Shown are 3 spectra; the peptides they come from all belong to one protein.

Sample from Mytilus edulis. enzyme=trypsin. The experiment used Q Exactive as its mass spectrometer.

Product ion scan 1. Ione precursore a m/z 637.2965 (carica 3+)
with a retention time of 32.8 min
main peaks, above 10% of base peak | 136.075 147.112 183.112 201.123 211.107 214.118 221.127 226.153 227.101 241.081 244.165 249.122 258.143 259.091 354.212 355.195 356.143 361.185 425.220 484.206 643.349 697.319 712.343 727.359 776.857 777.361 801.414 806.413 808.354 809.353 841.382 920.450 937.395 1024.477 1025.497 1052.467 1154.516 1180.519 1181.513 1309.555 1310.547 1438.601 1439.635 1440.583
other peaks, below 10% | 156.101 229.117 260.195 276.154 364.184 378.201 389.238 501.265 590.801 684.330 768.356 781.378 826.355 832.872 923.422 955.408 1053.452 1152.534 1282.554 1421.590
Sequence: EVEEGGERPAEPEEQPK
Probability: 0.99
Alternative assignments: none found
Peak assignments:
* 147.112 = y_1
* 201.123 = a_2
* 211.107 = b_2-H2O
* 226.153 = y_2-H2O
* 229.117 = b_2
* 244.165 = y_2
* 354.212 = y_3-H2O
* 355.195 = y_3-NH3
* 356.143 = internal-EPE
* 364.184 = y_6 2+
* 501.265 = y_4
* 590.801 = y_10 2+
* 712.343 = y_13 2+
* 727.359 = y_6
* 768.356 = y_14-NH3 2+
* 776.857 = y_14 2+
* 777.361 = y_14 2+ isotope
* 832.872 = y_15-NH3 2+
* 841.382 = y_15 2+

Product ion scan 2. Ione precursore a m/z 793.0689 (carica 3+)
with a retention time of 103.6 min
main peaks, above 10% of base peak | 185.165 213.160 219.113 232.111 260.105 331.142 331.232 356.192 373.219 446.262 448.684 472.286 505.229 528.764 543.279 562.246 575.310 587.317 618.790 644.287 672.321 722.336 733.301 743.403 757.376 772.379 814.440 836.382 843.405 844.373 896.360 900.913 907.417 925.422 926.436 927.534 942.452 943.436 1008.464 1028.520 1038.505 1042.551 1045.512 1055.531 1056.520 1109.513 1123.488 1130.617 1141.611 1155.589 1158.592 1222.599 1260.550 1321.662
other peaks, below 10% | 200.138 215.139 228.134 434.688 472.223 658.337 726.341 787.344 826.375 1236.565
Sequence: DHHNTQYLNIVDIAGVDVPTR
Probability: 0.99
Alternative assignments: none found
Peak assignments:
* 228.134 = y_4-NH3 2+
* 356.192 = y_3-NH3
* 373.219 = y_3
* 448.684 = b_7 2+
* 472.286 = y_4
* 505.229 = b_8 2+
* 562.246 = b_9 2+
* 587.317 = y_5
* 618.790 = b_10 2+
* 733.301 = b_6
* 743.403 = y_7
* 814.440 = y_8
* 896.360 = b_7
* 927.534 = y_9
* 1042.551 = y_10
* 1123.488 = b_9
* 1141.611 = y_11
* 1236.565 = b_10

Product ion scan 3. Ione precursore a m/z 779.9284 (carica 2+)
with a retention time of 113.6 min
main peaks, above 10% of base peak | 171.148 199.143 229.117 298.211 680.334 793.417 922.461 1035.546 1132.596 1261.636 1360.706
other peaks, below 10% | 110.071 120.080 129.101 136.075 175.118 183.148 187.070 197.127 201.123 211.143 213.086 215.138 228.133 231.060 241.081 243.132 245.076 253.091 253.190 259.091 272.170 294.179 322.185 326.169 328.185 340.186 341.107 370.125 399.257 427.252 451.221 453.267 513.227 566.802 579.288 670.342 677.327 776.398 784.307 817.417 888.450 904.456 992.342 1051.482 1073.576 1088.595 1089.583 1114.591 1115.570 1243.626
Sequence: VVVEPLELTQEFR
Probability: 0.99
Alternative assignments: none found
Peak assignments:
* 120.080 = immonium F
* 171.148 = a_2
* 175.118 = y_1
* 183.148 = internal-PL-CO
* 197.127 = internal-LT-H2O
* 199.143 = b_2
* 201.123 = internal-VE-CO
* 211.143 = internal-PL
* 215.138 = internal-LT
* 229.117 = internal-VE
* 243.132 = internal-LE
* 298.211 = b_3
* 322.185 = y_2
* 326.169 = internal-VEP
* 328.185 = internal-VVE
* 340.186 = internal-EPL
* 399.257 = a_4
* 427.252 = b_4
* 453.267 = internal-PLEL
* 566.802 = y_9 2+
* 579.288 = y_4
* 680.334 = y_5
* 776.398 = y_6-NH3
* 793.417 = y_6
* 904.456 = y_7-H2O
* 922.461 = y_7
* 1035.546 = y_8
* 1114.591 = y_9-H2O
* 1115.570 = y_9-NH3
* 1132.596 = y_9
* 1243.626 = y_10-H2O
* 1261.636 = y_10
* 1360.706 = y_11

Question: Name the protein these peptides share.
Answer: NADH dehydrogenase [ubiquinone] iron-sulfur protein 3, mitochondrial (MEDL_313, A0A8S3PMQ7).

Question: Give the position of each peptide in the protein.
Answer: DHHNTQYLNIVDIAGVDVPTR (103-123), VVVEPLELTQEFR (220-232), EVEEGGERPAEPEEQPK (248-264).

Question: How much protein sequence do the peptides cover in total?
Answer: Covered: 51 of 265 residues = 19%.